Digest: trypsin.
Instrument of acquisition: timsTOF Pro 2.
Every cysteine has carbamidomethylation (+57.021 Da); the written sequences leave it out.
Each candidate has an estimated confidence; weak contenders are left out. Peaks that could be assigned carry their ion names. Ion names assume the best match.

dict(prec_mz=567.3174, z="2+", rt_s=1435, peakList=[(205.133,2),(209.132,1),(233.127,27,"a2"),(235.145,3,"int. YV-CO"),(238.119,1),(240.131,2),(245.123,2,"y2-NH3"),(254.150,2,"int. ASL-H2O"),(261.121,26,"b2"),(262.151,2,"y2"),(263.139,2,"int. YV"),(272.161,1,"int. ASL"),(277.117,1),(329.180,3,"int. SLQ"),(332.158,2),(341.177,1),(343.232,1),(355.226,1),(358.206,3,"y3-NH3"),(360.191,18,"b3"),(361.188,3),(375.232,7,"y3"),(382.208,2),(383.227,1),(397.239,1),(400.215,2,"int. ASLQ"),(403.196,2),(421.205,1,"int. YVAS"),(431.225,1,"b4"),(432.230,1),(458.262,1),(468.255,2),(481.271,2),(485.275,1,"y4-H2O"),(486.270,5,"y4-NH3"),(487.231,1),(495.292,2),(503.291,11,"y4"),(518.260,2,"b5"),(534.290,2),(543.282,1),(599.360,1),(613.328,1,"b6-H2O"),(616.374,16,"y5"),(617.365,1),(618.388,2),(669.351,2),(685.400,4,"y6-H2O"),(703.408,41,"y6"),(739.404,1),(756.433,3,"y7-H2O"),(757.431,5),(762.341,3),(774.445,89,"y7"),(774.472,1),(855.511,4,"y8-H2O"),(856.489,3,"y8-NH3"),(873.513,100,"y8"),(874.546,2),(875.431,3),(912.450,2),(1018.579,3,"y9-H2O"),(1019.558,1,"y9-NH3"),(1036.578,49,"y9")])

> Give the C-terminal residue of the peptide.
Arginine, i.e. R.

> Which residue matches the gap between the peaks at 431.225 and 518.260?
Between the peaks lies a gap of 87.035, matching serine (S), for which the residue mass is 87.032.

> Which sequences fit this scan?
PYVASLQLSR - 99%

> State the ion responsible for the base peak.
The peak at m/z 873.513 is assigned to y8, which represents the last 8 residues (VASLQLSR), charge 1+.

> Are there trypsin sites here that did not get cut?
No missed cleavages.

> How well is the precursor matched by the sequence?
theoretical_mz=567.3193; error=-3.4 ppm.

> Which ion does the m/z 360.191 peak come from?
The m/z 360.191 peak is b3, meaning the first 3 residues (PYV), charge 1+.